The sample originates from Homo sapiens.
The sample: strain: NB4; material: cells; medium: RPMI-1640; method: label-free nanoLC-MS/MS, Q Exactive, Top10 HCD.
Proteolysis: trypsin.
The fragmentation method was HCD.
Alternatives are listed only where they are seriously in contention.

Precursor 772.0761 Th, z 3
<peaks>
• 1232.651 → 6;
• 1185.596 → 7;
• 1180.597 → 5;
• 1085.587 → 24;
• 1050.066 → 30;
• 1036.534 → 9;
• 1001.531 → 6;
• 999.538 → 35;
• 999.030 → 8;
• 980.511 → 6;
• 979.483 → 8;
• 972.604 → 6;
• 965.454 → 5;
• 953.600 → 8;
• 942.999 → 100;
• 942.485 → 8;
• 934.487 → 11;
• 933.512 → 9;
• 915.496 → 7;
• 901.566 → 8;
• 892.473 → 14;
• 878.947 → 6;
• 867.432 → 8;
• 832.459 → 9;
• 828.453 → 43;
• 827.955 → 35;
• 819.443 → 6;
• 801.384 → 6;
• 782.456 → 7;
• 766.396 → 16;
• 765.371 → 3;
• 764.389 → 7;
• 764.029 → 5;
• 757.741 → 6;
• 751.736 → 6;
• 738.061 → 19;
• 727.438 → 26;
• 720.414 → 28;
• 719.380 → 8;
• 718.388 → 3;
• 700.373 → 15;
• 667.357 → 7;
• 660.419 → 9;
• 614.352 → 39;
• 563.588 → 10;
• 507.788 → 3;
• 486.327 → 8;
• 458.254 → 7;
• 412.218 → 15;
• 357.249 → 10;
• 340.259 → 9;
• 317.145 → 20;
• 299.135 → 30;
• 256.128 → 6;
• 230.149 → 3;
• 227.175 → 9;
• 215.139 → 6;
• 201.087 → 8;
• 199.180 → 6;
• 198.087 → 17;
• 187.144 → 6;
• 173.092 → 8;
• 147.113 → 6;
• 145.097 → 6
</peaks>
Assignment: (carb)-TATITEPRGNEEAQIFRPLK
Conf.: almost certain, 99%
Could also be: nothing close
Elemental formula: C100H164N30O33
Error: -0.5 ppm
Matched intensity: 57%
Measured neutral mass: 2313.206 Da
Ions assigned: 147.113 -> y1, 357.249 -> y3, 660.419 -> y5, 901.566 -> y7, 972.604 -> y8, 827.955 -> y14^2, 892.473 -> y15^2, 942.999 -> y16^2, 999.538 -> y17^2, 1050.066 -> y18^2, 1085.587 -> y19^2, 317.145 -> b3, 979.483 -> b17^2, 819.443 -> y14-NH3^2, 934.487 -> y16-NH3^2, 198.087 -> b2-H2O, 299.135 -> b3-H2O, 412.218 -> b4-H2O, 766.396 -> precursor-NH3^3, 145.097 -> int(AT-CO), 173.092 -> int(AT), 187.144 -> int(TI-CO), 201.087 -> int(EA), 215.139 -> int(TI), 828.453 -> y14^2 13C